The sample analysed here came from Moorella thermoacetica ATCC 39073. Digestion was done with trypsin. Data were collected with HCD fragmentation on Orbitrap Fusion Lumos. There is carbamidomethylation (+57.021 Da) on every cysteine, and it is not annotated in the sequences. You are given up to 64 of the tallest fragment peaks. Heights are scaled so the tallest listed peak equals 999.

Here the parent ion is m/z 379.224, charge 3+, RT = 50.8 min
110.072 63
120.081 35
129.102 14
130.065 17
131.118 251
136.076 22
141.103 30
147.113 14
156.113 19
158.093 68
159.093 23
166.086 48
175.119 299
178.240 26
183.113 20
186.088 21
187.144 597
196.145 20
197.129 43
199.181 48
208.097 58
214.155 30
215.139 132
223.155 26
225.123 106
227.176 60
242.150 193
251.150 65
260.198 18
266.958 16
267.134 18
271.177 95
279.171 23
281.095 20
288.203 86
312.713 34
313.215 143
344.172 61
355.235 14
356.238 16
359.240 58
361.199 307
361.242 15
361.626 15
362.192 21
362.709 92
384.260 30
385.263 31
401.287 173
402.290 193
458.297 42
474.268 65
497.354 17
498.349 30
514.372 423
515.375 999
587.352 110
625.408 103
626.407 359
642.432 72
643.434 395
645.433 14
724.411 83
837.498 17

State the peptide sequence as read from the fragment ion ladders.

The precursor at m/z 379.224, charge 3+, has a neutral mass of 1134.650 Da.

Take water plus a proton (19.018) as the start and read the y series from the C-terminus:
y1 175.119: +156.101 = R
y2 288.203: +113.084 = L/I
y3 359.240: +71.037 = A
y4 474.268: +115.028 = D
y5 587.352: +113.084 = L/I
y6 724.411: +137.059 = H
y7 837.498: +113.087 = L/I
End of the y ladder to MH+: 298.16 = an open gap

The steps fix (298.16 Da)LHLDALR, where a mass stands for residues that they leave open. Read L as L or I.

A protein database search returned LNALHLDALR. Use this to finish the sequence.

298.16 = LNA (calculated 298.164)
Calculated mass 1134.651 Da; observed 1134.650 Da.

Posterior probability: 99%
Matched peaks:
m/z 175.12: y1
m/z 288.20: y2
m/z 359.24: y3
m/z 474.27: y4
m/z 587.35: y5
m/z 724.41: y6
m/z 362.71: y6 2+
m/z 837.50: y7
m/z 158.09: y1-NH3
m/z 271.18: a3
m/z 110.07: H immonium